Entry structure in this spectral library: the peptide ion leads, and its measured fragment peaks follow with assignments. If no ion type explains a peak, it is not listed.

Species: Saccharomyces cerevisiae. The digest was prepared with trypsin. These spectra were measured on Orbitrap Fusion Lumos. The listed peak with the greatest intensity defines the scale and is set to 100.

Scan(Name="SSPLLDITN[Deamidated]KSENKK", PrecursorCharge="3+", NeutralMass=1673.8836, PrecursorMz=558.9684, mzs=[129.102, 147.076, 147.113, 175.071, 324.228, 367.214, 424.726, 439.256, 500.947, 531.794, 552.966, 589.307, 605.324, 636.841, 645.849, 693.389, 702.392, 733.420, 741.910, 750.917, 848.445, 1062.582, 1177.602], intensities=[10, 19, 7, 16, 6, 7, 7, 17, 100, 8, 10, 15, 12, 7, 51, 5, 32, 11, 5, 62, 15, 5, 8], ann=["y1-H2O", "a2", "y1", "b2", "int(PLL)", "y6²⁺", "y7²⁺", "int(PLLD)", "y13³⁺", "y9²⁺", "precursor-H2O³⁺", "y10²⁺", "y5", "y11-H2O²⁺", "y11²⁺", "y12-H2O²⁺", "y12²⁺", "y6", "y13-H2O²⁺", "y13²⁺", "y7", "y9", "y10"])
ID confidence: 0.99